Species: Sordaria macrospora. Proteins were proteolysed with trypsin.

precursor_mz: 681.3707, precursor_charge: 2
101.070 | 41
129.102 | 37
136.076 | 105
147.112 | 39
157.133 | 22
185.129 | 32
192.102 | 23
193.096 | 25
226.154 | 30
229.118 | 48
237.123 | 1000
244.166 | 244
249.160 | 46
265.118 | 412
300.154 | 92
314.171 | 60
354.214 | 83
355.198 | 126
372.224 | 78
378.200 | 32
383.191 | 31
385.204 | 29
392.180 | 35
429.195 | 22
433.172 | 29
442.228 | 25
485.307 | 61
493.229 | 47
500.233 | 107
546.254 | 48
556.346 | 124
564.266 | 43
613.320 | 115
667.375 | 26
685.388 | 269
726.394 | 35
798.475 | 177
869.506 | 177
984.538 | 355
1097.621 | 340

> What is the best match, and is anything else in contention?
TYLDAIEAIQPK
Posterior probability: 0.99

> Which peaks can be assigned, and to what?
147.112 y1+
244.166 y2+
372.224 y3+
485.307 y4+
556.346 y5+
685.388 y6+
798.475 y7+
869.506 y8+
984.538 y9+
1097.621 y10+
265.118 b2+
378.200 b3+
493.229 b4+
564.266 b5+
129.102 y1-H2O+
226.154 y2-H2O+
354.214 y3-H2O+
355.198 y3-NH3+
667.375 y6-H2O+
546.254 b5-H2O+
237.123 a2+
157.133 AI-CO internal
185.129 AI internal
229.118 LD internal
300.154 LDA internal
314.171 AIE internal
392.180 YLD internal
429.195 DAIE internal
442.228 EAIQ internal
101.070 imm Q
136.076 imm Y

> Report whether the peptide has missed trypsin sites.
Zero missed sites.

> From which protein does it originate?
Pre-mRNA-splicing factor SYF1 (SMACR_03797, A0A8S9A7B1), residues 388 to 399.